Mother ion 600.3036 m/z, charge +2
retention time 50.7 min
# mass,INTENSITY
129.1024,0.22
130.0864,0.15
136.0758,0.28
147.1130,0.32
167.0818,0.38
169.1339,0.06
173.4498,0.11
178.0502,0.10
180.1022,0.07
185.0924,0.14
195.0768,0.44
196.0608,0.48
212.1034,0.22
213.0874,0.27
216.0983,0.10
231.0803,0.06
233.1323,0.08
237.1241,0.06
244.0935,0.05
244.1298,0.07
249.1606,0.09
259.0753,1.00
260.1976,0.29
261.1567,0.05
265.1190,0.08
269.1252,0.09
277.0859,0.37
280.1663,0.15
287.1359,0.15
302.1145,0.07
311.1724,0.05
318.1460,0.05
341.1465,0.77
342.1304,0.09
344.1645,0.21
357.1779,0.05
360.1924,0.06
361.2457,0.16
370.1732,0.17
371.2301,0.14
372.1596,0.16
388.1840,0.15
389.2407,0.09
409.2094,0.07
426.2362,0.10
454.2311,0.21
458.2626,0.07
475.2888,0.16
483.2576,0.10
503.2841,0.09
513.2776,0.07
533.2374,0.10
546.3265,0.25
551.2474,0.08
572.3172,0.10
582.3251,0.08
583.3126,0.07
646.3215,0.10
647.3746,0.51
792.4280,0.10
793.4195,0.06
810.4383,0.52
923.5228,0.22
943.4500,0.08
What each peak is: 147.1130 [y1], 260.1976 [y2], 361.2457 [y3], 475.2888 [y4], 546.3265 [y5], 647.3746 [y6], 810.4383 [y7], 923.5228 [y8], 277.0859 [b2], 129.1024 [y1-H2O], 130.0864 [y1-NH3], 458.2626 [y4-NH3], 792.4280 [y7-H2O], 213.0874 [b2-CH4SO], 259.0753 [b2-H2O], 372.1596 [b3-H2O], 216.0983 [int. NT], 237.1241 [int. YT-CO], 265.1190 [int. YT], 269.1252 [int. TAN-H2O], 287.1359 [int. TAN], 388.1840 [int. TANT], 136.0758 [Imm-Y]
Candidates, best first:
1. EM[Oxidation]IYTANTIK [almost certain]
Molecular formula: C52H86N12O18S
Precursor mass error: +1.9 ppm
Share of listed intensity explained: 50%
Bonds covered: 8 of 9
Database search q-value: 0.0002
Protein match: Enoyl-CoA hydratase/isomerase family protein (crt, D5RAC1)
Location: 157-166
Measured neutral mass: 1198.593 Da
Order not fixed by the main ion series: E1-M2

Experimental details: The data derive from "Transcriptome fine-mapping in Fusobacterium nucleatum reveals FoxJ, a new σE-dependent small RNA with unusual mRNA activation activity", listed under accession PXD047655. Organism(s): Fusobacterium nucleatum subsp. nucleatum ATCC 23726. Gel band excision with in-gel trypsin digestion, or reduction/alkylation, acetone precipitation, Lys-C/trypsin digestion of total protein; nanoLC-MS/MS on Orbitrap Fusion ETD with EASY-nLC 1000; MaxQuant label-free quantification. Conditions of this sample: strain: ATCC 23726; material: cells; genome: NZ_CP028109.1. Digested with trypsin. Measured on Orbitrap Fusion (HCD).